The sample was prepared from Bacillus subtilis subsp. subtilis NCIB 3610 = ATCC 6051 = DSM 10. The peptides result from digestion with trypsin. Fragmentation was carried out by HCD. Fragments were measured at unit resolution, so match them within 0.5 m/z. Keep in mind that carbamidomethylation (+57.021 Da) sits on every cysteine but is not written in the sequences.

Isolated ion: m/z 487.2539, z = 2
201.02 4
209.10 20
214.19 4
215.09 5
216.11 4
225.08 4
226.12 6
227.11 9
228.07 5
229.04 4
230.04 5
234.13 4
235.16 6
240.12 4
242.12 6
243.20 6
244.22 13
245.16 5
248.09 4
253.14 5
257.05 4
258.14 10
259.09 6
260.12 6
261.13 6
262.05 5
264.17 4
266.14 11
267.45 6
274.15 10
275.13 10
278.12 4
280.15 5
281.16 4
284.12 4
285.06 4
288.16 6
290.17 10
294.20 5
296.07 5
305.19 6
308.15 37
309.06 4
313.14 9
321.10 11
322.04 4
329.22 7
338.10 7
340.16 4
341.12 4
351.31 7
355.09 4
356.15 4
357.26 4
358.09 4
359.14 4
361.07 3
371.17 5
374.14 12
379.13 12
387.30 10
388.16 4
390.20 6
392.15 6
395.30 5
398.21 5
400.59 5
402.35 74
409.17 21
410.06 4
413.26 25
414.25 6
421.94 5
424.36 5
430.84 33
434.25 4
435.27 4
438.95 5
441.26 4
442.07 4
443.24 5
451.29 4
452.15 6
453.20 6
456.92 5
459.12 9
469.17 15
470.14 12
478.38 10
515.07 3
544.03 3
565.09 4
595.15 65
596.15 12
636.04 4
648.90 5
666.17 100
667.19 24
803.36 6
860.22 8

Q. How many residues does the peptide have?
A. 8 residues.

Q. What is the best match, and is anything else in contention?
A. LGHAWAYR 99%

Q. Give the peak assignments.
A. y2 (338.10), y3 (409.17), y4 (595.15), y5 (666.17), y6 (803.36), y6^2 (402.35), y7^2 (430.84), b3 (308.15), b4 (379.13), y2-17 (321.10), y3-17 (392.15), b3-18 (290.17), a3 (280.15), precursor-18^2 (478.38), y3 M+1 (410.06), y4 M+1 (596.15), y5 M+1 (667.19)

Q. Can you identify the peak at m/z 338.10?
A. You are looking at y2 at m/z 338.10, which corresponds to the last 2 residues (YR), charge 1+.

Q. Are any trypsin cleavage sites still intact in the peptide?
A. The peptide contains none.